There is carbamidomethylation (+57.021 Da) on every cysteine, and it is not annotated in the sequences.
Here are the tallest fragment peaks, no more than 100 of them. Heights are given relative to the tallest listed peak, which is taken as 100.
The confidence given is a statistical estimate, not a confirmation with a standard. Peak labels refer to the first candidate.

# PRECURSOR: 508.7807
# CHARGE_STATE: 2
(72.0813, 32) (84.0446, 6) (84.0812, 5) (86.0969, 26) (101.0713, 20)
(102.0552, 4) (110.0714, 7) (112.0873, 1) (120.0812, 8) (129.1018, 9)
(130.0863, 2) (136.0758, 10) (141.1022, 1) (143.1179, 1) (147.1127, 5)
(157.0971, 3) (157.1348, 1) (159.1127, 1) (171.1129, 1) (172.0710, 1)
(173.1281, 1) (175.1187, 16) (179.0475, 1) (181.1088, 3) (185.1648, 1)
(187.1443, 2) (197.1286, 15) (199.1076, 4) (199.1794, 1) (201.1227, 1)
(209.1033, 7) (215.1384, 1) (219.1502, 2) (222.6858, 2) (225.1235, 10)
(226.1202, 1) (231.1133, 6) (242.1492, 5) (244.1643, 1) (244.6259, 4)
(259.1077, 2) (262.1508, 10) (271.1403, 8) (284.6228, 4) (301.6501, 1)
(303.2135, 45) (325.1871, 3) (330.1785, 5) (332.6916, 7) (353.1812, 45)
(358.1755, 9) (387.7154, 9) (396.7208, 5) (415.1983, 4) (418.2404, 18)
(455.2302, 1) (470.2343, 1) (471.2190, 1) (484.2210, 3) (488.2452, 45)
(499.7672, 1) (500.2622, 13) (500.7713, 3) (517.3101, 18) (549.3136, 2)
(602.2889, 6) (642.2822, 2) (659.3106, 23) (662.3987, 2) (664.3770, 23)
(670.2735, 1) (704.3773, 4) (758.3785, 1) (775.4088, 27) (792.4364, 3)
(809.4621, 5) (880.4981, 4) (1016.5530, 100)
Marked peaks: y1 +R 175.12, y2 +K 303.21, y3 +D 418.24, y4 +V 517.31, y5 +F 664.38, y5 2+ 332.69, y6 +Q 792.44, y6 2+ 396.72, b2 +[-17.0265]-QL 225.12, b3 +Q 353.18, y6-NH3 775.41, y6-H2O 2+ 387.72, a1 84.04, a2 197.13, a3 325.19, precursor-NH3 2+ 500.26, precursor 1016.55, internal LQ 242.15, imm. V 72.08, imm. K-NH3 84.08, imm. L/I 86.10, imm. Q 101.07, imm. R-NH3 112.09, imm. F 120.08
Putative peptide: [-17.0265]-QLQFVDKR (very strong)
Calculated monoisotopic mass: 1015.5451 Da; Mass error: +1.7 ppm; Backbone bonds with an ion: 6 of 7; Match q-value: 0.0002; Residues whose order the peaks leave open: Q1-L2

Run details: The sample material stems from Arabidopsis thaliana. Roots labeled with 150 µM biotin for 1 h; streptavidin bead enrichment of biotinylated proteins, SDS-PAGE in-gel trypsin digest, C18 StageTip cleanup; nanoLC-MS/MS on Q Exactive HF, DDA top10 HCD. Sample details: strain: Col-0; material: root; treatment: biotin 150 µM, 1 h; extract: streptavidin pull-down of biotinylated proteins. The protease here was trypsin. The spectra were recorded on Q Exactive HF. Processing: isotope clusters collapsed and converted to charge 1; other peaks left as measured.